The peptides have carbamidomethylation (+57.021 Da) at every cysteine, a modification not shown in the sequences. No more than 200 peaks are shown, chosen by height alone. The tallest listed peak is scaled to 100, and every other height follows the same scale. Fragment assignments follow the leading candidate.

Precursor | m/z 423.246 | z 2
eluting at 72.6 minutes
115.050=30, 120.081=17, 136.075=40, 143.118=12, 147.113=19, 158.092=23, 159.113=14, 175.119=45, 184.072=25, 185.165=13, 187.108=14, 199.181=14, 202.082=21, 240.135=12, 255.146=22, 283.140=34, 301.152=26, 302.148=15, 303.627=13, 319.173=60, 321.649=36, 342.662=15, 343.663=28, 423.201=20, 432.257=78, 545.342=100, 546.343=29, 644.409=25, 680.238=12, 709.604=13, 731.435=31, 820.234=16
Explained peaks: 115.050 (b1), 158.092 (y1-NH3), 159.113 (internal-SV-CO), 175.119 (y1), 184.072 (b2-H2O), 187.108 (internal-SV), 202.082 (b2), 283.140 (b3-H2O), 301.152 (b3), 302.148 (y3-NH3), 319.173 (y3), 432.257 (y4), 545.342 (y5), 546.343 (y5 isotope), 644.409 (y6), 731.435 (y7)
Sequence: [Carbamyl]-ASVLLGSR
Conf.: probable, 90%
Alternative assignments: n/a
PTMs: carbamylation on the N-terminus | Molecular formula: C35H64N12O12 | Calculated monoisotopic mass: 844.4767 Da | Backbone bonds with an ion: 6 of 7 | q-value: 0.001 | Protein: Nuclear pore complex protein Nup93 (NUP93, Q8N1F7) | Precursor neutral mass: 844.477 Da | Residues the ladder does not order: G6-S7

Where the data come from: Species: Homo sapiens. Recorded for this sample: strain: OSU-CLL; material: cells; treatment: alkyne-tagged analog 19; time: 2 h; extract: click-chemistry biotin azide streptavidin pull-down, tryptic digest. Protein cleavage by trypsin. Instrument: Orbitrap Fusion Lumos, HCD.